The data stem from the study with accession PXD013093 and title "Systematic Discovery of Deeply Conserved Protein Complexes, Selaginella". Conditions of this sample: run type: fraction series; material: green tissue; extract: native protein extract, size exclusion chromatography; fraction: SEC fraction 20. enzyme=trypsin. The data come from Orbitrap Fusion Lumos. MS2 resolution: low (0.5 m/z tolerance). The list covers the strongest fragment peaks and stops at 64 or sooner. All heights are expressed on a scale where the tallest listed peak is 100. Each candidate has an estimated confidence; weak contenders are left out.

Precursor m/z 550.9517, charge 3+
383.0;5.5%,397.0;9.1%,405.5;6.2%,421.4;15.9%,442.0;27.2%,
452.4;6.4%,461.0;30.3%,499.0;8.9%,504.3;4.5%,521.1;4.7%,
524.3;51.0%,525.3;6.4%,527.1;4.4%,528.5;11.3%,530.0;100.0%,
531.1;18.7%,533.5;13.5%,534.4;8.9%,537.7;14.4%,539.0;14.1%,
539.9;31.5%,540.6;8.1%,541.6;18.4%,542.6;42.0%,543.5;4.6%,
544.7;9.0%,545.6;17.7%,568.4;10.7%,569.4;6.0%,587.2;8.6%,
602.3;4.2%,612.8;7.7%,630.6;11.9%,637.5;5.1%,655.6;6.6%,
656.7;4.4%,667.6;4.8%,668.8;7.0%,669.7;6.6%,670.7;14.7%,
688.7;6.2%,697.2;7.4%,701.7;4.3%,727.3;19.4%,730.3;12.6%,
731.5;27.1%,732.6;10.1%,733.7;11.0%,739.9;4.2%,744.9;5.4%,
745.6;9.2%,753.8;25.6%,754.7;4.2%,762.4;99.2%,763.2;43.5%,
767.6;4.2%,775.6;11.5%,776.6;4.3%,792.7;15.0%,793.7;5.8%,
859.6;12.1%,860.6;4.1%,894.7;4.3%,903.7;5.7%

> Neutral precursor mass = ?
With 1.00728 as the proton mass, (m/z − 1.00728) × 3 = 1649.833 Da.

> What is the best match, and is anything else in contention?
KGELLGGHQYFVM[+15.9949]R (prob. 99%)

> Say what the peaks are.
397.0 is b8^2+ | 421.4 is y3 | 461.0 is b9^2+ | 499.0 is y7^2+ | 533.5 is b10-18^2+ | 541.6 is b5 | 542.6 is b10^2+ | 568.4 is y4 | 655.6 is b7 | 731.5 is y5 | 732.6 is y5 isotope | 733.7 is y12^2+ | 762.4 is y13^2+ | 792.7 is b8 | 793.7 is b8 isotope | 859.6 is y6 | 860.6 is y6 isotope